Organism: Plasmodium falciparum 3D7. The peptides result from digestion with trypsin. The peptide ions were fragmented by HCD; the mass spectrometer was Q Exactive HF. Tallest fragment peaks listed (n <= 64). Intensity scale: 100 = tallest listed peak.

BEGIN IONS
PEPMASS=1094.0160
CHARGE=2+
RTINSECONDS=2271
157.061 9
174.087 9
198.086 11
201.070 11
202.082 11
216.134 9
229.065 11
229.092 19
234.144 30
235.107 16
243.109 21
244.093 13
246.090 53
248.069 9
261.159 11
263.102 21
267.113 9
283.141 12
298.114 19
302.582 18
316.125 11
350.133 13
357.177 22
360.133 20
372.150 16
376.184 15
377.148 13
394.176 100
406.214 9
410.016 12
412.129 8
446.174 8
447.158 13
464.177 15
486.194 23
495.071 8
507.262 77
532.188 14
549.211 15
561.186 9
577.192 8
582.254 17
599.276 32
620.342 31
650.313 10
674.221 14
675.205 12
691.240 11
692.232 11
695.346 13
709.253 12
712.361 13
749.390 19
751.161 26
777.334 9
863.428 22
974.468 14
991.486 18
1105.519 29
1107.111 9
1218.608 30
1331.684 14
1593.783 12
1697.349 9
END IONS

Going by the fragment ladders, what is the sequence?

The precursor is at m/z 1094.0160, its charge is 2+, and its neutral mass is 2186.017 Da.

Series: y; read from: C-terminus; start: water plus a proton (19.018):
y2 234.144: +215.126 = maybe K + S; order not shown
y3 394.176: +160.032 = C(+57.02)
y4 507.262: +113.086 = L/I
y5 620.342: +113.080 = L/I
y6 749.390: +129.048 = E
y7 863.428: +114.038 = N
y8 991.486: +128.058 = Q
y9 1105.519: +114.033 = N
y10 1218.608: +113.089 = L/I
y11 1331.684: +113.076 = L/I
y13 1593.783: +262.099 = maybe D + F, or M + M; order not shown
Mass difference, last y ion to MH+: 593.24 = an unassigned stretch

b ions read from the N-terminal end; the starting point is a proton (1.007):
b2 246.090: +245.083 = maybe M + N; order not shown
b3 360.133: +114.043 = N
b4 447.158: +87.025 = S
b6 709.253: +262.095 = maybe D + F, or M + M; order not shown

The complement of y 1593.783 lies 147.09 from b 447.158: F
The complement of y 1593.783 lies 115.00 from b 709.253: D
The complement of y 1331.684 lies 147.10 from b 709.253: F

From these steps alone: [245.083 Da]NSFDFLLNQNELLC(cam)[215.126 Da]. I and L are not distinguished.

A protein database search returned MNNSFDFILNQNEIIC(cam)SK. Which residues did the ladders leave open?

The gap of 245.083 is MN, calculated 245.083.
The gap of 215.126 is SK, calculated 215.127.
Peptide mass: 2186.014 Da (calculated).

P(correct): 99%
Ion assignments: y3 = 394.176, y4 = 507.262, b2 = 246.090, y5 = 620.342, y2 = 234.144, y10 = 1218.608, y9 = 1105.519, int. NQNE = 486.194, y7 = 863.428, int. NEI = 357.177, int. FD = 263.102, int. NQ = 243.109, b3 = 360.133, int. NN = 229.092, int. NNS-H2O = 298.114, y6 = 749.390, y8 = 991.486, int. QNE = 372.150, int. SF = 235.107, int. DFI = 376.184, int. NSFD = 464.177, y11 = 1331.684, y8-NH3 = 974.468, y3-NH3 = 377.148, int. NE = 244.093, b4 = 447.158, int. SFD = 350.133, b6 = 709.253, y13 = 1593.783, b2-NH3 = 229.065, b6-H2O = 691.240, int. FI = 261.159, b6-NH3 = 692.232, int. NS = 202.082, int. NNS = 316.125, int. NS-CO = 174.087, y2-H2O = 216.134, int. C(cam)S = 248.069